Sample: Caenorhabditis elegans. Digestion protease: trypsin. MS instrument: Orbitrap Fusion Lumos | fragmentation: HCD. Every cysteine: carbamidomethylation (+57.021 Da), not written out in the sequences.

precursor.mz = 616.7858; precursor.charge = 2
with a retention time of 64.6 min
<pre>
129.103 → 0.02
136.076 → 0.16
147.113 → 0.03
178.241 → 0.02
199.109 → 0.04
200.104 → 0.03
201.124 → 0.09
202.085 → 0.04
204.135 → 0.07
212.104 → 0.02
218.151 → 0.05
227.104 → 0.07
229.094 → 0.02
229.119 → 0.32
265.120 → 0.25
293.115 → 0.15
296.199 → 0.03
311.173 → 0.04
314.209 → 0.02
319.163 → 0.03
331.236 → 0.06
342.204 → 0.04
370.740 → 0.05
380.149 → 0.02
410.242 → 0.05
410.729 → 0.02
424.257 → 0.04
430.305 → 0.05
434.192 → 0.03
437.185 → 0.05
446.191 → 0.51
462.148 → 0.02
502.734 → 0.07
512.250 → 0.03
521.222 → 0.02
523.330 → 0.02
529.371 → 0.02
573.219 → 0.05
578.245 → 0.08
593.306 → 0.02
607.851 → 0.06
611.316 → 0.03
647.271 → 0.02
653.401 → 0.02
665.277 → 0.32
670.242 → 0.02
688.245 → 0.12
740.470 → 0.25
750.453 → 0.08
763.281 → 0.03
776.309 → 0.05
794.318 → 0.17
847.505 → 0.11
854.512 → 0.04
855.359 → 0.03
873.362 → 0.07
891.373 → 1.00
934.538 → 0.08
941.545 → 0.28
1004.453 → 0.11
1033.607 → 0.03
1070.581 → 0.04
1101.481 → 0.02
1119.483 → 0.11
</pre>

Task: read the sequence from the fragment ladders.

For the precursor at m/z 616.7858 in charge state 2+, the neutral mass is 1231.557 Da.

y series, read from the C-terminus, beginning at water plus a proton (19.018):
y1 147.113: +128.095 = K
y2 204.135: +57.022 = G
y3 319.163: +115.028 = D
y4 434.192: +115.029 = D
y5 521.222: +87.030 = S
y6 578.245: +57.023 = G
y7 665.277: +87.032 = S
y8 794.318: +129.041 = E
y9 891.373: +97.055 = P
y10 1004.453: +113.080 = L/I
y11 1119.483: +115.030 = D
Remaining mass between the last y ion and MH+: 113.08 = L/I

The b ions, taken from the N-terminus, build up from a proton (1.007):
b2 229.119: +228.112 = perhaps D + L/I, or E + V, or M + P (order unknown)
b3 342.204: +113.085 = L/I

Assigned peptide IDLPESGSDDGK, theoretical mass 1231.557 Da. The mass differences alone cannot distinguish L from I.

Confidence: confident, 99%
Identified fragments: y(1) = 147.113 | y(2) = 204.135 | y(3) = 319.163 | y(4) = 434.192 | y(5) = 521.222 | y(6) = 578.245 | y(7) = 665.277 | y(8) = 794.318 | y(9) = 891.373 | y(9)++ = 446.191 | y(10) = 1004.453 | y(10)++ = 502.734 | y(11) = 1119.483 | b(2) = 229.119 | b(3) = 342.204 | y(1)-H2O = 129.103 | y(7)-H2O = 647.271 | y(8)-H2O = 776.309 | y(9)-H2O = 873.362 | y(9)-H2O++ = 437.185 | y(11)-H2O = 1101.481 | a(2) = 201.124 | a(3) = 314.209 | internal PE-CO = 199.109 | internal PE = 227.104 | internal PESGSD = 573.219
Likely co-fragmented peptide: YESNPNVVIAK (2+), giving y(2) = 218.151 | b(2) = 293.115 | y(3) = 331.236 | b(3) = 380.149 | y(4) = 430.305 | y(5) = 529.371 | y(7) = 740.470 | y(8) = 854.512 | y(9) = 941.545 | y(10) = 1070.581